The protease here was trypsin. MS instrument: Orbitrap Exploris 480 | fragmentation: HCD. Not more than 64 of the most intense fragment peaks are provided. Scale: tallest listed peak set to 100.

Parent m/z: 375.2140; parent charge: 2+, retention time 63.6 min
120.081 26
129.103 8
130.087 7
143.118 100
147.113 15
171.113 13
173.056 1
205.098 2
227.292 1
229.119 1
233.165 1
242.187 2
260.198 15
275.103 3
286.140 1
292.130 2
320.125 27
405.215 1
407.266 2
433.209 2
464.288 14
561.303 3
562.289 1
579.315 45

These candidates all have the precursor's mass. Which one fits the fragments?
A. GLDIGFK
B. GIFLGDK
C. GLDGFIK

Candidate C, GLDGFIK. Matched b and y ions per candidate: 5 for A, 3 for B and 7 for C.

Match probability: 0.99
Fragment matches:
143.118 → a2
579.315 → y5
320.125 → internal DGF
120.081 → F immonium
147.113 → y1
260.198 → y2
464.288 → y4
171.113 → b2
129.103 → y1-H2O
130.087 → y1-NH3
561.303 → y5-H2O
407.266 → y3
242.187 → y2-H2O
205.098 → internal GF
433.209 → internal LDGF
229.119 → internal LD
173.056 → internal DG
286.140 → b3
562.289 → y5-NH3